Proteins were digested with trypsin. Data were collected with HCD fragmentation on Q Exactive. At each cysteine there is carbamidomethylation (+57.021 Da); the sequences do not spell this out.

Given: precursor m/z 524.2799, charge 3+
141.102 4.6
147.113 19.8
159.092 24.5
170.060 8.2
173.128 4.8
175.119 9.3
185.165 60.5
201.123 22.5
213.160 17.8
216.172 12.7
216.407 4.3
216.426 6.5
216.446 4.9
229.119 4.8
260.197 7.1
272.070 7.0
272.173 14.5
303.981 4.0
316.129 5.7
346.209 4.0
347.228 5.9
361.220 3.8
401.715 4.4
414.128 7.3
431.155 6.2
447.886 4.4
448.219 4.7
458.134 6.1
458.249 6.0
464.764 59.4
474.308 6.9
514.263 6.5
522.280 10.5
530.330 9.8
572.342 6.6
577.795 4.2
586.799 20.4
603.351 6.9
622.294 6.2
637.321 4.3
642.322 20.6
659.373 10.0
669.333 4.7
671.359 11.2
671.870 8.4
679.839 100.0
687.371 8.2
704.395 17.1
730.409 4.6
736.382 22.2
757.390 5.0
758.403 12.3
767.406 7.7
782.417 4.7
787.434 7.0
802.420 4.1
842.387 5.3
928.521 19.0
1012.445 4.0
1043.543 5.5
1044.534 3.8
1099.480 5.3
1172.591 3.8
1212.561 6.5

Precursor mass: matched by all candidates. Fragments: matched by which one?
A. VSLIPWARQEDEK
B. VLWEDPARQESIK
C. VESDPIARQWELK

B, sequence VLWEDPARQESIK. Matched ions (b and y): 2 for A, 12 for B and 5 for C.

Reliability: high, 99%
Ions assigned: y1 147.113 | y2 260.197 | y3 347.228 | y8 928.521 | y8^2 464.764 | y9 1043.543 | y9^2 522.280 | y10 1172.591 | y10^2 586.799 | y11^2 679.839 | y12^2 736.382 | b2 213.160 | y10-18^2 577.795 | a2 185.165 | int SI-28 173.128 | int SI 201.123 | int WE 316.129 | int WED 431.155 | int PARQES 669.333 | imm(W) 159.092